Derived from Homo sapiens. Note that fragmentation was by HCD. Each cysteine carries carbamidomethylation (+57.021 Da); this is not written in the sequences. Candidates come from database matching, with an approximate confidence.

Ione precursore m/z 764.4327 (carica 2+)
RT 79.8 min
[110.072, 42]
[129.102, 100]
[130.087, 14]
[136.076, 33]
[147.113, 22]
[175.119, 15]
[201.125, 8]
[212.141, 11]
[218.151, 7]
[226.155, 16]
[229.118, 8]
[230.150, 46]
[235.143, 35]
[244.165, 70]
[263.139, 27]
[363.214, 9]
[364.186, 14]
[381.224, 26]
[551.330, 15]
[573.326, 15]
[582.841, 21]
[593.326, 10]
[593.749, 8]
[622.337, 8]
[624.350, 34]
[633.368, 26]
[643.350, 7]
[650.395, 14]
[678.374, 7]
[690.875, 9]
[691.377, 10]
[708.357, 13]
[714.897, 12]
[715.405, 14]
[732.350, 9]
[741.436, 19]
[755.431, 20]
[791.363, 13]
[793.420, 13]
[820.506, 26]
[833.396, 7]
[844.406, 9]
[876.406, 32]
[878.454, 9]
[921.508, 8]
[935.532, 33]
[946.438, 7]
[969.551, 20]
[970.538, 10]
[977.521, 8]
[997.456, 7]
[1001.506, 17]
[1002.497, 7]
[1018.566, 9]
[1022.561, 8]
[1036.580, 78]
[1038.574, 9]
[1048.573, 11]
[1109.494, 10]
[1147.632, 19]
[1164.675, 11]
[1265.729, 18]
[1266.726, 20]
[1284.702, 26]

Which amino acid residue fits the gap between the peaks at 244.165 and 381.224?
The gap comes to 137.059. The residue that fits is histidine (H), residue mass 137.059.

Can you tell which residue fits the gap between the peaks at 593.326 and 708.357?
The residue matching the gap of 115.031 is aspartate (D), residue mass 115.027.

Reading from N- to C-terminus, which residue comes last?
Lysine, i.e. K.

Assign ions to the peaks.
y1 +K 147.113 | y2 +P 244.165 | y3 +H 381.224 | y5 +AV 551.330 | y6 +V 650.395 | y8 +GL 820.506 | y9 +D 935.532 | y10 +T 1036.580 | y11 +K 1164.675 | y11++ 582.841 | y12 +T 1265.729 | y12++ 633.368 | y13++ +Y 714.897 | b2 +VY 263.139 | b3 +T 364.186 | b5 +KT 593.326 | b6 +D 708.357 | b8 +GL 878.454 | b9 +V 977.521 | b10 +A 1048.573 | b11 +V 1147.632 | b12 +H 1284.702 | b13++ +P 691.377 | y1-H2O 129.102 | y1-NH3 130.087 | y2-H2O 226.155 | y3-H2O 363.214 | y10-H2O 1018.566 | a2 235.143 | prec-H2O++ 755.431 | int TK-H2O 212.141 | int TK 230.150 | imm H 110.072 | imm Y 136.076 | y13++ iso1 715.405 | y12 iso1 1266.726

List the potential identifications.
VYTKTDGLVAVHPK
Certainty: 99%

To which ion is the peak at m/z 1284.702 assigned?
It is b12 at m/z 1284.702: the first 12 residues (VYTKTDGLVAVH), charge 1+.

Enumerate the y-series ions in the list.
y1, y2, y3, y5, y6, y8, y9, y10, y11, y12 and y13.

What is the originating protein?
ATP-dependent DNA/RNA helicase DHX36 (DHX36, Q9H2U1), residues 859 to 872.

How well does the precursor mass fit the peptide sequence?
Calculated m/z: 764.4301; error: +3.4 ppm.